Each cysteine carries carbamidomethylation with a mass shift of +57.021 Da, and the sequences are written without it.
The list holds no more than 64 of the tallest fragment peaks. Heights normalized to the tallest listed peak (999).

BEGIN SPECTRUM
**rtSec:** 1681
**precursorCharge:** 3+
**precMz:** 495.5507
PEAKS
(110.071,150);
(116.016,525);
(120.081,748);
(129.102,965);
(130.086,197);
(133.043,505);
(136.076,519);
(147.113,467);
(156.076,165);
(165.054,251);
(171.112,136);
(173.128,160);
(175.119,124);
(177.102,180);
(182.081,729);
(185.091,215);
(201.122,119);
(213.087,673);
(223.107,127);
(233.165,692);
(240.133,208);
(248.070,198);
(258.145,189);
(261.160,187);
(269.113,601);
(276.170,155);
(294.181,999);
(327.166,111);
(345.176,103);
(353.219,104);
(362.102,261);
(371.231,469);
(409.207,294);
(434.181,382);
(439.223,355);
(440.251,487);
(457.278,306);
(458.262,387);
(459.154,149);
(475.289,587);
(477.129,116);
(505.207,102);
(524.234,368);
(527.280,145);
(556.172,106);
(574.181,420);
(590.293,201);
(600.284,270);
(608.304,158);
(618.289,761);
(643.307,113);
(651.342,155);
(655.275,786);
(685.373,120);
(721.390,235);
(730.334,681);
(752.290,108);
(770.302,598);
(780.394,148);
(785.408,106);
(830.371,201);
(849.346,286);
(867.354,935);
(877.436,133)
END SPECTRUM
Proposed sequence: KEISCPDMDDFK
Match confidence: 99%
Close rivals: none close
Modifications: only the fixed ones | Monoisotopic mass: 1483.6323 Da | Mass error: -1.4 ppm | Bonds covered: 10 of 11 | Observed mass: 1483.630 Da | Residues whose order the peaks leave open: K1-E2
Peak labels: {"120.081": "Imm-F", "129.102": "y1-H2O", "130.086": "y1-NH3", "133.043": "Imm-C(cam)", "147.113": "y1", "173.128": "int(IS-CO)", "185.091": "int(PD-CO)", "201.122": "int(IS)", "213.087": "int(PD)", "240.133": "b2-H2O", "248.070": "int(SC)", "258.145": "b2", "276.170": "y2-H2O", "294.181": "y2", "353.219": "b3-H2O", "362.102": "int(DMD)", "371.231": "b3", "409.207": "y3", "434.181": "y7++", "440.251": "b4-H2O", "458.262": "b4", "459.154": "int(PDMD)", "477.129": "int(DMDD)", "524.234": "y4", "574.181": "int(PDMDD)", "590.293": "a5", "600.284": "b5-H2O", "618.289": "b5", "655.275": "y5", "752.290": "y6-H2O", "770.302": "y6", "830.371": "b7", "849.346": "y7-H2O", "867.354": "y7"}

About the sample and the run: Fragmentation was done with HCD. Origin: chemical peptide synthesis.